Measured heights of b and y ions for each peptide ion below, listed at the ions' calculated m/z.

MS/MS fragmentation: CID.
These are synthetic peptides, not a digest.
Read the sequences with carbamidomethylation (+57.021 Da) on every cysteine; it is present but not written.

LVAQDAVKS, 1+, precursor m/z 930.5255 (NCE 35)
284.197: 6 = b3
333.213: 2 = y3
404.250: 14 = y4
412.255: 7 = b4
519.277: 17 = y5
527.282: 19 = b5
598.320: 70 = b6
647.336: 12 = y6
697.388: 100 = b7
718.373: 48 = y7
817.441: 3 = y8
825.483: 60 = b8

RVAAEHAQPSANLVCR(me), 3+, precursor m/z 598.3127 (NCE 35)
332.680: 38 = b6 2+
349.165: 3 = y2
368.198: 30 = b7 2+
398.251: 2 = b4
432.228: 100 = b8 2+
448.234: 9 = y3
465.745: 43 = y8 2+
480.754: 3 = b9 2+
524.270: 3 = b10 2+
527.294: 18 = b5
529.774: 2 = y9 2+
559.789: 4 = b11 2+
561.318: 5 = y4
565.293: 3 = y10 2+
616.810: 5 = b12 2+
633.822: 2 = y11 2+
664.353: 17 = b6
673.352: 5 = b13 2+
675.361: 9 = y5
722.886: 2 = b14 2+
735.390: 20 = b7
746.398: 7 = y6
769.381: 1 = y14 2+
802.902: 3 = b15 2+
818.915: 2 = y15 2+
833.430: 8 = y7
863.448: 26 = b8
930.483: 91 = y8
1058.541: 4 = y9
1129.578: 2 = y10

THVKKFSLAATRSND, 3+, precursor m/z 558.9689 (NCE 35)
239.114: 37 = b2
335.120: 3 = y3
338.182: 20 = b3
367.675: 6 = y7 2+
371.224: 6 = b6 2+
414.740: 9 = b7 2+
466.277: 9 = b4
467.733: 17 = y9 2+
471.282: 54 = b8 2+
491.221: 11 = y4
506.801: 66 = b9 2+
541.267: 86 = y10 2+
542.319: 100 = b10 2+
592.269: 49 = y5
594.372: 6 = b5
605.315: 23 = y11 2+
663.306: 100 = y6
669.362: 23 = y12 2+
670.893: 20 = b12 2+
714.410: 9 = b13 2+
718.896: 66 = y13 2+
734.343: 63 = y7
741.441: 6 = b6
771.431: 9 = b14 2+
787.426: 3 = y14 2+
828.473: 3 = b7
847.427: 9 = y8
934.459: 6 = y9

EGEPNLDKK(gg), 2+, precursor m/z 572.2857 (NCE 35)
187.071: 2 = b2
261.156: 10 = y1
316.114: 14 = b3
389.251: 14 = y2
413.167: 1 = b4
414.732: 100 = y6 2+
479.254: 4 = y7 2+
504.278: 29 = y3
507.764: 5 = y8 2+
527.210: 1 = b5
617.362: 11 = y4
640.294: 4 = b6
731.405: 6 = y5
755.321: 5 = b7
828.457: 77 = y6
883.416: 4 = b8

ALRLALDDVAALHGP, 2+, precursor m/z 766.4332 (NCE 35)
310.151: 10 = y3
423.235: 3 = y4
484.282: 1 = b9 2+
494.272: 3 = y5
519.801: 6 = b10 2+
525.351: 1 = b5
555.319: 6 = b11 2+
565.309: 5 = y6
611.861: 2 = b12 2+
638.435: 4 = b6
664.378: 10 = y7
674.373: 1 = y13 2+
680.391: 56 = b13 2+
708.902: 100 = b14 2+
730.915: 2 = y14 2+
753.462: 16 = b7
779.405: 7 = y8
868.489: 18 = b8
894.432: 2 = y9
967.557: 7 = b9
1007.516: 1 = y10
1038.594: 8 = b10
1109.631: 20 = b11
1222.715: 65 = b12
1359.774: 2 = b13
1416.796: 2 = b14

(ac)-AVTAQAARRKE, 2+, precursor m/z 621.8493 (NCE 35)
213.123: 1 = b2
314.171: 1 = b3
385.208: 1 = b4
432.257: 2 = y3
484.275: 6 = b9 2+
548.323: 100 = b10 2+
565.325: 1 = y10 2+
584.304: 2 = b6
811.442: 2 = b8

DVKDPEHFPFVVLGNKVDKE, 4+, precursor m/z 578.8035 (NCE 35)
215.103: 2 = b2
245.629: 2 = y4 2+
276.155: 3 = y2
343.198: 3 = b3
395.209: 1 = y7 2+
411.193: 19 = b7 2+
448.922: 10 = y12 3+
451.751: 2 = y8 2+
458.225: 26 = b4
470.907: 5 = b12 3+
484.727: 21 = b8 2+
490.251: 2 = y4
497.945: 4 = y13 3+
501.285: 2 = y9 2+
543.631: 12 = y14 3+
550.819: 46 = y10 2+
608.321: 2 = b16 3+
618.346: 2 = y5
618.996: 100 = y16 3+
624.353: 3 = y11 2+
656.322: 9 = b11 2+
657.339: 15 = y17 3+
672.880: 64 = y12 2+
679.686: 5 = b18 3+
684.320: 6 = b6
700.037: 22 = y18 3+
705.856: 10 = b12 2+
722.385: 5 = b19 3+
732.389: 2 = y6
733.060: 2 = y19 3+
746.414: 15 = y13 2+
762.398: 2 = b13 2+
789.410: 8 = y7
790.909: 6 = b14 2+
814.943: 6 = y14 2+
821.379: 4 = b7
902.494: 4 = y8
911.978: 2 = b16 2+
927.991: 3 = y16 2+
968.447: 2 = b8
1001.563: 2 = y9
1019.026: 1 = b18 2+

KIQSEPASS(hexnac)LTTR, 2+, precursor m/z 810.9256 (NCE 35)
276.167: 2 = y2
370.245: 6 = b3
421.224: 2 = b8 2+
457.277: 3 = b4
490.298: 2 = y4
586.320: 34 = b5
673.346: 4 = b11 2+
683.372: 4 = b6
690.336: 3 = y11 2+
723.870: 3 = b12 2+
746.878: 4 = y12 2+
754.409: 5 = b7
780.410: 9 = y5
867.442: 3 = y6
938.479: 2 = y7
1035.532: 100 = y8
1131.553: 3 = b9
1164.574: 10 = y9
1251.606: 18 = y10
1345.685: 1 = b11
1379.665: 12 = y11
1446.732: 2 = b12
1492.749: 2 = y12

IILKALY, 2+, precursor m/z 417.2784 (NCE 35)
182.081: 7 = y1
227.175: 32 = b2
340.259: 3 = b3
360.736: 1 = y6 2+
494.297: 5 = y4
607.381: 100 = y5
652.476: 11 = b6
720.465: 5 = y6

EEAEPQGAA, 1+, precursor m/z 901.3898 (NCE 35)
346.172: 1 = y4
443.225: 100 = y5
572.267: 4 = y6
643.305: 3 = y7
684.284: 7 = b6
741.305: 9 = b7
812.342: 58 = b8

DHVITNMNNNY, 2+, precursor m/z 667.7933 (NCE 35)
253.093: 9 = b2
296.124: 15 = y2
352.162: 28 = b3
410.167: 9 = y3
463.213: 3 = b8 2+
465.246: 57 = b4
520.235: 16 = b9 2+
524.210: 34 = y4
566.293: 28 = b5
577.256: 100 = b10 2+
610.280: 13 = y10 2+
655.250: 16 = y5
680.336: 16 = b6
769.293: 28 = y6
811.377: 71 = b7
870.341: 59 = y7
925.420: 29 = b8
983.425: 6 = y8
1039.463: 34 = b9
1153.505: 10 = b10